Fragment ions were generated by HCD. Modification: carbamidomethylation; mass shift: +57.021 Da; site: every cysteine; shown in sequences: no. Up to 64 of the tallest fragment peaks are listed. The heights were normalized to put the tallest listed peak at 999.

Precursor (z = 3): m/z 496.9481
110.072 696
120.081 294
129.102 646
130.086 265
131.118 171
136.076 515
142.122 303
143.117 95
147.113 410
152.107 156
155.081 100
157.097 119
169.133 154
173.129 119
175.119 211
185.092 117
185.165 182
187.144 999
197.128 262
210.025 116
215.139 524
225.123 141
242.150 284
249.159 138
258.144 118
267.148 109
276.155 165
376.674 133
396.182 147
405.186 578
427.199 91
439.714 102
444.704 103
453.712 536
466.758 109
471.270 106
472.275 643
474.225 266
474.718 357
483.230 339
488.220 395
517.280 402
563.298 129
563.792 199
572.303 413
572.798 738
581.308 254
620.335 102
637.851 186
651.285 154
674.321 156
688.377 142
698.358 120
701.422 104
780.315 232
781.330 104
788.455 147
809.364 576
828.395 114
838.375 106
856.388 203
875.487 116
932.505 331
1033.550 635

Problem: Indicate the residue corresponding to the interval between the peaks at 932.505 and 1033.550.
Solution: The distance between the peaks is 101.045, which fits the residue mass of threonine (T), 101.048.

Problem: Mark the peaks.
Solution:
147.113	y1 +K
276.155	y2 +E
472.275	y4 +PV
701.422	y6 +TK
788.455	y7 +S
875.487	y8 +S
932.505	y9 +G
466.758	y9++
1033.550	y10 +T
517.280	y10++
581.308	y11++ +Q
637.851	y12++ +I
688.377	y13++ +T
215.139	b2 +LT
129.102	y1-H2O
130.086	y1-NH3
258.144	y2-H2O
572.303	y11-H2O++
572.798	y11-NH3++
197.128	b2-H2O
187.144	a2
242.150	internal IQ

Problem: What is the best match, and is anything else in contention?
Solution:
1. LTIQTGSSTKPVEK (confidence 99%)